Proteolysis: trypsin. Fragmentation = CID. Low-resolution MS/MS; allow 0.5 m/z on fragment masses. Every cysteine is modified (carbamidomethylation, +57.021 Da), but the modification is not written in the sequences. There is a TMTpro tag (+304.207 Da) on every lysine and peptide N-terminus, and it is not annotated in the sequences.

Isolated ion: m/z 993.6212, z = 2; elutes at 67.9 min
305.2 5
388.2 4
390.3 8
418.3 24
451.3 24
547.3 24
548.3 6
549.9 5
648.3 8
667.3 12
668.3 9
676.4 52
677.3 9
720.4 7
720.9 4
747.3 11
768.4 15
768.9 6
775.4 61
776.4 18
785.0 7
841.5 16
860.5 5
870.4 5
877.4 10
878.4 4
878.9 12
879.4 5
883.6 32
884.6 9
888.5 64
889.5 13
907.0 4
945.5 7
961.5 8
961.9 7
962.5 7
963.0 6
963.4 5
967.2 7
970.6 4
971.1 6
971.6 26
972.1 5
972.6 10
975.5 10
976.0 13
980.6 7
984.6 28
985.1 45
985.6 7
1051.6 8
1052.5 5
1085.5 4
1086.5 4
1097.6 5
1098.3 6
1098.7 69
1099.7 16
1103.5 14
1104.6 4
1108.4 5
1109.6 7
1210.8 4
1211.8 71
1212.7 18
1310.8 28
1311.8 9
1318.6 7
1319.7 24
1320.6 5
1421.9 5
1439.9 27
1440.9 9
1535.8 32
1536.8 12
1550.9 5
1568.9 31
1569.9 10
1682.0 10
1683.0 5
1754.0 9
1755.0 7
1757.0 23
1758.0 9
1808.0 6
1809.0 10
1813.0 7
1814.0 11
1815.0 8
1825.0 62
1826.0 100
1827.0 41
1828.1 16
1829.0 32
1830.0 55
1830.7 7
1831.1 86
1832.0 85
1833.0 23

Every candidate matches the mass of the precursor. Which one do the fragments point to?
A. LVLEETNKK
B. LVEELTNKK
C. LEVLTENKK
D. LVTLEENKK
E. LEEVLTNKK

Answer: E

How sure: 0.99
Fragment annotation: y5 at 1211.8 | y4 at 1098.7 | b5 at 888.5 | b4 at 775.4 | b3 at 676.4 | y2 at 883.6 | b8 at 1535.8 | y8 at 1568.9 | p-H2O²⁺ at 984.6 | y6 at 1310.8 | y7 at 1439.9 | b6-H2O at 971.6 | y1 at 451.3 | b1 at 418.3 | b2 at 547.3 | y5 iso1 at 1212.7 | b4 iso1 at 776.4 | y4 iso1 at 1099.7 | b7 at 1103.5 | b5 iso1 at 889.5 | b8 iso1 at 1536.8 | y8 iso1 at 1569.9 | b3 iso1 at 677.3 | y7 iso1 at 1440.9 | y6 iso1 at 1311.8 | y2 iso1 at 884.6 | a1 at 390.3 | a3 at 648.3 | y3-NH3 at 980.6 | y8²⁺ at 785.0 | y7²⁺ at 720.4 | b2 iso1 at 548.3 | a5 at 860.5 | y8-H2O at 1550.9 | y4²⁺ at 549.9 | y7-H2O at 1421.9 | b7-H2O at 1085.5 | b7 iso1 at 1104.6